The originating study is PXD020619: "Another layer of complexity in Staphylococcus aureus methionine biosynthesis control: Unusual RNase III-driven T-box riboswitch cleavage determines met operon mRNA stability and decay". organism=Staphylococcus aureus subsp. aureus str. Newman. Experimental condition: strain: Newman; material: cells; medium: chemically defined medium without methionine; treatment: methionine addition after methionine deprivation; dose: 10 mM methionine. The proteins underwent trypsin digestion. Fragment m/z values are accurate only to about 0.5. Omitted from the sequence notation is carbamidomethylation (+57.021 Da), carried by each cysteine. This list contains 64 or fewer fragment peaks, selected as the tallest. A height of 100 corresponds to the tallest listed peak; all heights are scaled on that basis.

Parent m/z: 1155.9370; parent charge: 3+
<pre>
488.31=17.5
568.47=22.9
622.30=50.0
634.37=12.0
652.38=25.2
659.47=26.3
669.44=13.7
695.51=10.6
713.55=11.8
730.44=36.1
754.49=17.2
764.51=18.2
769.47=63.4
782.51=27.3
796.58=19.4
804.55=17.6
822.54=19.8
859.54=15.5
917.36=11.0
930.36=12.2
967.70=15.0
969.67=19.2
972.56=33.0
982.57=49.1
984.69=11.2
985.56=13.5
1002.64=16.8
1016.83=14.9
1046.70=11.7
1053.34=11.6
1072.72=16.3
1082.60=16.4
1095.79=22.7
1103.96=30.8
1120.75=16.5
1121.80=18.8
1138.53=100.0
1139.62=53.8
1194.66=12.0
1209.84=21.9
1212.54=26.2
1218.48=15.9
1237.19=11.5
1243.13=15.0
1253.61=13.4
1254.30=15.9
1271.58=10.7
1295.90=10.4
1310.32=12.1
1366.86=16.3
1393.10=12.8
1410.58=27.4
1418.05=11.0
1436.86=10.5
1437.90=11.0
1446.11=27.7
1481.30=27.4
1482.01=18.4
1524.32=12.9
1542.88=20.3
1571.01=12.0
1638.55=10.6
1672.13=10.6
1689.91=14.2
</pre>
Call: VAGNYAASLLAQTNANK(+8)LGYDQVLWLDGVEQK(+8), probability 0.99
PTMs: a heavy SILAC label on K17 and a heavy SILAC label on K32; Molecular formula: C142[13C]12H241N37[15N]4O49; Error: -0.6 ppm; Matched intensity: 29%; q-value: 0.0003; Protein: Probable branched-chain-amino-acid aminotransferase (ilvE, P63512); Organism: Staphylococcus aureus; Neutral mass: 3464.789 Da
Peak annotations: 488.31 [b5-NH3] | 568.47 [y5] | 730.44 [y19-H2O+++] | 796.58 [y7] | 982.57 [y8] | 1046.70 [y18++] | 1072.72 [b21++] | 1095.79 [y9] | 1103.96 [y19++] | 1194.66 [y10] | 1218.48 [y21++] | 1243.13 [b24++] | 1310.32 [y23++] | 1366.86 [y24++] | 1410.58 [y25++] | 1437.90 [y12] | 1446.11 [y26++] | 1481.30 [y27++]